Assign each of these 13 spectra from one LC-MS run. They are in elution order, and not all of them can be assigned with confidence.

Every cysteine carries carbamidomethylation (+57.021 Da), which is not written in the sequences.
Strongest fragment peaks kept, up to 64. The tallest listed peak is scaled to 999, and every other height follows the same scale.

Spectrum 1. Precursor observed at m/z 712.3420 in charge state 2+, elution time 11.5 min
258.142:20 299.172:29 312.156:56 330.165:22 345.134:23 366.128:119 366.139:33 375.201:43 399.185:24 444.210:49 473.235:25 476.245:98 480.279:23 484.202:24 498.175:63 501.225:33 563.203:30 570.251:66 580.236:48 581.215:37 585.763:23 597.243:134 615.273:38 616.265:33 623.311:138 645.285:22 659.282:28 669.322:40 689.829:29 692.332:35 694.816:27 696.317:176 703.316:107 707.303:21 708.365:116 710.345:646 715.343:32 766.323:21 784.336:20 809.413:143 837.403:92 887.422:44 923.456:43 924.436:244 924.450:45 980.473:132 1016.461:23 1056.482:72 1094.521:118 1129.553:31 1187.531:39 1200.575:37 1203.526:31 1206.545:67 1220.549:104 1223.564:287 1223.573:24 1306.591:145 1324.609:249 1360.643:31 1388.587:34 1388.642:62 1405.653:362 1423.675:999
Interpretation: VTENGNVSFTEAR
Confidence: firm
Calculated monoisotopic mass: 1422.6739 Da
Precursor mass error: -3.1 ppm
Share of listed intensity explained: 56%
Organism: Akkermansia muciniphila
Peak assignments:
mz,ion
312.16,b3-H2O
330.17,b3
375.20,y3
444.21,b4
473.24,a5
476.25,y4
484.20,b5-NH3
501.23,b5
615.27,b6
623.31,y5
692.33,y6-H2O
710.35,y6
809.41,y7
923.46,y8
980.47,y9
1094.52,y10
1206.55,y11-NH3
1223.56,y11
1306.59,y12-H2O
1324.61,y12
1423.68,precursor

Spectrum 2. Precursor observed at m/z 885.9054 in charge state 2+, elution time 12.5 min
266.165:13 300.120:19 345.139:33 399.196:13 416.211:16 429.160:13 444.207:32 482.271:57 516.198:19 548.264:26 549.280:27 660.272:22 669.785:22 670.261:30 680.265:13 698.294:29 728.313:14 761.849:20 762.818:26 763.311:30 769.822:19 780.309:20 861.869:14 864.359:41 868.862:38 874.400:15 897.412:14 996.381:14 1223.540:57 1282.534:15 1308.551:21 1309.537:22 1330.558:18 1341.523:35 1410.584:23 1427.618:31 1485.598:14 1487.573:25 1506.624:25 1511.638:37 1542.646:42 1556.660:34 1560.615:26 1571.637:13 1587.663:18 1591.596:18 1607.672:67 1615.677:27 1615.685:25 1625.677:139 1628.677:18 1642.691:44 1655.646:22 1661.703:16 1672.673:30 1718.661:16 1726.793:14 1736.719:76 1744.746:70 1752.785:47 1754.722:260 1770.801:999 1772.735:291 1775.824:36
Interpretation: TFLADPHDNYDPTHK
Confidence: fair
Peak assignments:
mz,ion
482.27,y4
548.26,b5
669.79,y11++
761.85,y13++
874.40,y7
897.41,b8
1223.54,y10
1607.67,b14-NH3
1770.80,precursor

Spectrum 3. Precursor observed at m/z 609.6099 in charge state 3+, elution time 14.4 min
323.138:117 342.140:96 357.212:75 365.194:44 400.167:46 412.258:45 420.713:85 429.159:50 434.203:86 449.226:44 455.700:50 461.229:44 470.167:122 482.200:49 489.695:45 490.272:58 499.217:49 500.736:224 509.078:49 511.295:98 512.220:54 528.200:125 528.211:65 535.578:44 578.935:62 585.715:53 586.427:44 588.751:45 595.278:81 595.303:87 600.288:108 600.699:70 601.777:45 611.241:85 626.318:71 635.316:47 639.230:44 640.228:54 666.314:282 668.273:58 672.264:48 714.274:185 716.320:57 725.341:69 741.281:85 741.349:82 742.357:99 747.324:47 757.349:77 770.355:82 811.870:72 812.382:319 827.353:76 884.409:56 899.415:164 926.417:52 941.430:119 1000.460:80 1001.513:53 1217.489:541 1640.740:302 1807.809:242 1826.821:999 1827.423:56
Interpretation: GEET(-h2o)EWITSADDHNIK
Confidence: tentative
Other contenders: GE(-h2o)ETEWITSADDHNIK (speculative); GEE(-h2o)TEWITSADDHNIK (speculative); GEETE(-h2o)WITSADDHNIK (speculative)
The doubt is over which residue is modified.
Organism: Akkermansia muciniphila
Peak assignments for the leading candidate:
mz,ion
357.21,y3-NH3
365.19,int HNI
500.74,y9++
511.30,y4
626.32,y5
714.27,b6
741.35,y6
811.87,y14-H2O++
812.38,y7
827.35,b7
899.42,y8
1000.46,y9
1640.74,y14

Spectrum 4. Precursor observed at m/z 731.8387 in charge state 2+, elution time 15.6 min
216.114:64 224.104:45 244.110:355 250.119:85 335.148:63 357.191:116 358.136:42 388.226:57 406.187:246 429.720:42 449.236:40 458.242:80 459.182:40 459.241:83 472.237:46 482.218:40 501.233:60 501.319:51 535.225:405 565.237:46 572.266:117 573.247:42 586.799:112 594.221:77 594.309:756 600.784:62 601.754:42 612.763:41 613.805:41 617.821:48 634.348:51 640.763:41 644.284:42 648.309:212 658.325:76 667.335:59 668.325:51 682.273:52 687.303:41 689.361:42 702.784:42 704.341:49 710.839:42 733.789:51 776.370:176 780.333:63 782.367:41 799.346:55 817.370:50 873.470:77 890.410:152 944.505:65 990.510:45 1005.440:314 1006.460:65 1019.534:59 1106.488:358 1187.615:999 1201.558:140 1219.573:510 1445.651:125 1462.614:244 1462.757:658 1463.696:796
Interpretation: GWITN(deam)NQIEACR
Confidence: firm
Calculated monoisotopic mass: 1461.6671 Da
Precursor mass error: -2.9 ppm
Share of listed intensity explained: 36%
Organism: Akkermansia muciniphila
Peak assignments:
mz,ion
216.11,a2
244.11,b2
335.15,y2
357.19,b3
358.14,int N(deam)NQ
406.19,y3
458.24,b4
459.18,int TN(deam)NQ
535.23,y4
648.31,y5
687.30,b6
776.37,y6
890.41,y7
1005.44,y8
1106.49,y9
1201.56,y10-H2O
1219.57,y10

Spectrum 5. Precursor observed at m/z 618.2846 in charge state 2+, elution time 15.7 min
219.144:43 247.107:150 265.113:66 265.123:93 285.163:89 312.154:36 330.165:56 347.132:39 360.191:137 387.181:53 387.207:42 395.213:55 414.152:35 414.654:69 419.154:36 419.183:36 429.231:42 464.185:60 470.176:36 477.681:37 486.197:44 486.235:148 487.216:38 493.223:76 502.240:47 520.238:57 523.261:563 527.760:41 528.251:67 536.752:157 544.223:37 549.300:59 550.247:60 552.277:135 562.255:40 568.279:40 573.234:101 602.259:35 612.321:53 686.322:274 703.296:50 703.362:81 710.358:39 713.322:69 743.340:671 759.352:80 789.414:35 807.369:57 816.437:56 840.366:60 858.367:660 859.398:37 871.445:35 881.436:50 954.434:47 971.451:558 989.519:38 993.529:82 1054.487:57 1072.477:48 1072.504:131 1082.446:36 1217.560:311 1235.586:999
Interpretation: no reliable match

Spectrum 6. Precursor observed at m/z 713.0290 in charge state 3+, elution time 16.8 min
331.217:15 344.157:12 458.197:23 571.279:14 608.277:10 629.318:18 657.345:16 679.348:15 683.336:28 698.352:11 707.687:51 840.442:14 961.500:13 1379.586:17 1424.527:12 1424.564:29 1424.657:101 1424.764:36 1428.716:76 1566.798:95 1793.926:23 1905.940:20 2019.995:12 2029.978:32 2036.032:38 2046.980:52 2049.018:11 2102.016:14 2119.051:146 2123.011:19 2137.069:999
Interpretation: TNQNIHDALTAQGVEVDRR
Confidence: good
Calculated monoisotopic mass: 2136.0672 Da
Precursor mass error: -0.9 ppm
Share of listed intensity explained: 64%
Organism: Akkermansia muciniphila
Peak assignments:
mz,ion
331.22,y2
344.16,b3
458.20,b4
571.28,b5
679.35,y18+++
840.44,y15++
961.50,y17++
1566.80,y14
1793.93,y16
2036.03,y18
2137.07,precursor

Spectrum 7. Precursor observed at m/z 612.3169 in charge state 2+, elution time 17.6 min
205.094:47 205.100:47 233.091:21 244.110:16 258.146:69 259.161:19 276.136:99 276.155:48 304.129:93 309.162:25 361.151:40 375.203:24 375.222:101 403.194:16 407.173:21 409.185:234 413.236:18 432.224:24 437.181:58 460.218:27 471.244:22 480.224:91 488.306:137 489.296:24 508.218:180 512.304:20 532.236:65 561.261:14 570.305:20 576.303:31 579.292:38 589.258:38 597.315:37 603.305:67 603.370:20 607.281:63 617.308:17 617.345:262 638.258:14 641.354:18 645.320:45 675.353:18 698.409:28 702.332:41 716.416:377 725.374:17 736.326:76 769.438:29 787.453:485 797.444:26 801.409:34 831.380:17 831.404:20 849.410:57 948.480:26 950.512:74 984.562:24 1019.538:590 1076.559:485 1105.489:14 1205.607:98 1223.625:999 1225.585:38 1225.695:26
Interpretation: FGS(-h2o)YAVELVEK
Confidence: good
Calculated monoisotopic mass: 1222.6234 Da
Precursor mass error: -3.4 ppm
Share of listed intensity explained: 83%
Organism: Akkermansia muciniphila
Peak assignments:
mz,ion
205.09,int S(-h2o)Y-CO
233.09,int S(-h2o)Y
258.15,y2-H2O
276.16,y2
304.13,int S(-h2o)YA
361.15,int GS(-h2o)YA
375.22,y3
403.19,int S(-h2o)YAV
409.19,a4
413.24,int AVEL
437.18,b4
471.24,int ELVE
480.22,a5
488.31,y4
508.22,b5
579.29,a6
603.31,precursor-H2O++
607.28,b6
617.35,y5
698.41,y6-H2O
716.42,y6
736.33,b7
769.44,y7-H2O
787.45,y7
831.40,b8-H2O
849.41,b8
948.48,b9
950.51,y8
1019.54,y9
1076.56,y10
1223.63,precursor

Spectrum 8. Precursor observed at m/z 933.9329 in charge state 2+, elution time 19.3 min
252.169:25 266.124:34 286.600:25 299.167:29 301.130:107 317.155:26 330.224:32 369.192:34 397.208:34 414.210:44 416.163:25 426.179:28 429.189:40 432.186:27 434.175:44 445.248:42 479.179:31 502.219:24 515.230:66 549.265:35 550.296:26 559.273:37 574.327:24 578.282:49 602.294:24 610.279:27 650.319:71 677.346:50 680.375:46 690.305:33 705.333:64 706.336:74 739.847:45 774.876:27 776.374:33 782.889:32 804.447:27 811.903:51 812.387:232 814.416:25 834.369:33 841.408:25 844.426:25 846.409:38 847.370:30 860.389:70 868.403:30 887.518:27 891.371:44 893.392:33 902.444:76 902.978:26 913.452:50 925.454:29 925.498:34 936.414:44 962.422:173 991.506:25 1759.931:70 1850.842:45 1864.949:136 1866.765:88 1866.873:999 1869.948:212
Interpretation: WNLYQSIAGMGSDKPAE
Confidence: fair
Peak assignments:
mz,ion
301.13,b2
414.21,b3
559.27,y5
705.33,b5
774.88,y15-H2O++
776.37,b14++
834.37,y8
891.37,y9
962.42,y10
1866.87,precursor

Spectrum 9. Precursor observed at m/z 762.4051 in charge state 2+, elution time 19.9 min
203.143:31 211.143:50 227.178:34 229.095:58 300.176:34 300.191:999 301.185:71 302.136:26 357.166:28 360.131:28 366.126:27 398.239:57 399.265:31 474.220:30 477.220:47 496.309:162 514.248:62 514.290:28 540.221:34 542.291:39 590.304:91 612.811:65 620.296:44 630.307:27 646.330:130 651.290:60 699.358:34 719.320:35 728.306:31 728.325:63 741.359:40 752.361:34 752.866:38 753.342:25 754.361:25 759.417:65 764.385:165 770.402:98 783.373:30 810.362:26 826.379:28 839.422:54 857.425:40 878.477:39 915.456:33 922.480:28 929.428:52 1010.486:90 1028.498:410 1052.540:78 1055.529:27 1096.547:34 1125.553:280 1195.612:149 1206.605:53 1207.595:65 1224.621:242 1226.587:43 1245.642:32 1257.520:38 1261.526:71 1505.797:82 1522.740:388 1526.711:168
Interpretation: VGIQVSDASGNPVPLA
Confidence: firm
Calculated monoisotopic mass: 1522.7991 Da
Precursor mass error: -2.3 ppm
Share of listed intensity explained: 49%
Organism: Akkermansia muciniphila
Peak assignments:
mz,ion
211.14,int PL
300.19,y3
302.14,int VSD
398.24,b4
399.27,y4
496.31,y5
699.36,b7
770.40,b8
839.42,b9-H2O
857.43,b9
1010.49,b11-H2O
1028.50,b11
1125.55,b12
1206.61,b13-H2O
1207.60,b13-NH3
1224.62,b13

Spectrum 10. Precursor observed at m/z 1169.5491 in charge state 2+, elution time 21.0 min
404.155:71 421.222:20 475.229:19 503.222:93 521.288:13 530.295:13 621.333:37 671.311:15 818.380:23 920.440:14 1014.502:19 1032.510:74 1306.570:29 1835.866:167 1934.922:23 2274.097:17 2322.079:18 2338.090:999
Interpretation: GW(diox)QVPAFTLPANCQDTVVM(ox)R
Confidence: tentative
Peak assignments:
mz,ion
404.16,b3
421.22,y3
475.23,a4
503.22,b4
530.30,int PAFTL
621.33,y5
671.31,b6
818.38,b7
1014.50,b9-H2O
1032.51,b9
1306.57,y11
1835.87,y16
1934.92,y17
2338.09,precursor

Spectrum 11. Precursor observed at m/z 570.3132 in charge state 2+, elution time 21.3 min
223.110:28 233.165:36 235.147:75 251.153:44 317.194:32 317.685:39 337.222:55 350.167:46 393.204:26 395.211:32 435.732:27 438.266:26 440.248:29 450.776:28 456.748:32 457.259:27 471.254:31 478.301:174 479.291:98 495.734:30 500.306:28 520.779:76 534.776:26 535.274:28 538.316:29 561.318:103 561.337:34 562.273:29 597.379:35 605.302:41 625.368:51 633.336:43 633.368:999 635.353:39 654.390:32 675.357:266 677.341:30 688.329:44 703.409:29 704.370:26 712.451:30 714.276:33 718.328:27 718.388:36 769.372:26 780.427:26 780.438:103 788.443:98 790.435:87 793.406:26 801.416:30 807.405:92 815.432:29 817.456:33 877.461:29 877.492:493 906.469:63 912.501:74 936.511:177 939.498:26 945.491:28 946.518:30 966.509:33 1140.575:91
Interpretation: not identified

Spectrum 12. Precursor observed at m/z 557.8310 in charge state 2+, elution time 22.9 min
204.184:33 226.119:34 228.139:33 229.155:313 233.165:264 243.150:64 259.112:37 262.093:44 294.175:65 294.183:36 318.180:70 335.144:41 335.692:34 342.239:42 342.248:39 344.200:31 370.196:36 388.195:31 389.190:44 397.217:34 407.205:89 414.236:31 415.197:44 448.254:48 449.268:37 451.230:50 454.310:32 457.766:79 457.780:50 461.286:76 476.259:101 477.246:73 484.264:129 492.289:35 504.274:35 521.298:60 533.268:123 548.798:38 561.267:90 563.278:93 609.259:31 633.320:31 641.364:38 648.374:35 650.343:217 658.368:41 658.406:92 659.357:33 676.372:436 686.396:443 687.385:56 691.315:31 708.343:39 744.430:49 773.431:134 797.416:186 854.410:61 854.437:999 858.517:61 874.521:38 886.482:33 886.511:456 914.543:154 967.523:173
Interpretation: none found

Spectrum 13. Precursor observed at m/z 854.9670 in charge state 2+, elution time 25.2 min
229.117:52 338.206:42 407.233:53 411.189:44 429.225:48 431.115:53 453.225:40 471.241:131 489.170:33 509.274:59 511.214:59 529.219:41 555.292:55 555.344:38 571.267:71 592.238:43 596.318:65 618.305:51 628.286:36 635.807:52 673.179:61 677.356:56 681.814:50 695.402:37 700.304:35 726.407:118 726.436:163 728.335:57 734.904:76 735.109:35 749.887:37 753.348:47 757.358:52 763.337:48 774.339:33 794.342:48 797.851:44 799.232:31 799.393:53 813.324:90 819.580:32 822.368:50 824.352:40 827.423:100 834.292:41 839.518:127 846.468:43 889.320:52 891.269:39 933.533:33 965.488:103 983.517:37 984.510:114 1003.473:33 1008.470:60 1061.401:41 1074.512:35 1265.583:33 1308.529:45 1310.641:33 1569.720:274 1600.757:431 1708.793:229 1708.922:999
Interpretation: EILDAN(deam)GGVLPLPMIR
Confidence: tentative
Peak assignments:
mz,ion
338.21,b3-H2O
471.24,b4
677.36,y13++
726.44,y6
753.35,b8-H2O
839.52,y7
846.47,precursor-NH3++
965.49,b10-H2O
983.52,b10
1708.92,precursor

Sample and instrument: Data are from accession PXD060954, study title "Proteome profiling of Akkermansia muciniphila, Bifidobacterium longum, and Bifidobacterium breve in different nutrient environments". The origin of the sample is Akkermansia muciniphila ATCC BAA-835. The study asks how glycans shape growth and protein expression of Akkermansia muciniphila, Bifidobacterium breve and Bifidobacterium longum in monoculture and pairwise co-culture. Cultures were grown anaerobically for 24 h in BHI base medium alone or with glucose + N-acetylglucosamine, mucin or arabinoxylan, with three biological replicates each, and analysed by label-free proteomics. Sample details: strain: ATCC BAA-835; treatment: monoculture; medium: BHI base medium; material: cell pellet; time: 24 h. Peptides were produced with trypsin as the protease. Recorded on timsTOF Pro.